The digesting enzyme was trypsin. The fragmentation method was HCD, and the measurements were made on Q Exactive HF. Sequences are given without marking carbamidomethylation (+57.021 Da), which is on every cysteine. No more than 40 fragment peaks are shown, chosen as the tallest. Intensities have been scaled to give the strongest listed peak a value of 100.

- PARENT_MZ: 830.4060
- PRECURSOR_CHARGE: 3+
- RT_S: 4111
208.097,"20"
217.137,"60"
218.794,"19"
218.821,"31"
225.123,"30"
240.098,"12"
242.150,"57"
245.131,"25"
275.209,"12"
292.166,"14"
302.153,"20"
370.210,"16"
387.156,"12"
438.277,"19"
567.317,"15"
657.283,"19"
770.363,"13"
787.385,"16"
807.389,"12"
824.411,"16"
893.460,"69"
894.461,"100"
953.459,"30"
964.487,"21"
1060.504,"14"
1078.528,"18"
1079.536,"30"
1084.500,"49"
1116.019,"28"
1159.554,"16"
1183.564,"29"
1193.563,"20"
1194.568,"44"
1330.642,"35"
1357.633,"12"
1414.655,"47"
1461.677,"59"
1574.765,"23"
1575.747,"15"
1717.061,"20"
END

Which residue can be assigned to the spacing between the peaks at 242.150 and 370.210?
The gap equals 128.060 and corresponds to glutamine (Q), which has a residue mass of 128.059.

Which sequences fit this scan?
{"LQQFFNHIMFVMEQEEYKK": "99%"}

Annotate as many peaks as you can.
275.209 y2+ +KK; 438.277 y3+ +Y; 567.317 y4+ +E; 824.411 y6+ +QE; 953.459 y7+ +E; 1084.500 y8+ +M; 1183.564 y9+ +V; 1330.642 y10+ +F; 1461.677 y11+ +M; 1574.765 y12+ +I; 1060.504 y16++; 242.150 b2+ +LQ; 370.210 b3+ +Q; 807.389 y6-NH3+; 1116.019 y17-NH3++; 225.123 b2-NH3+; 217.137 int. IM-CO; 245.131 int. IM; 292.166 int. YK

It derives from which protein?
Myosin heavy chain, muscle (Mhc, P05661), residues 484 to 502; the same sequence is also encoded elsewhere (other genes: 2).

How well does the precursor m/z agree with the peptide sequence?
Calculation gives m/z 830.4046, hence an error of +1.7 ppm.

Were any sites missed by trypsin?
1 left uncut: after K18.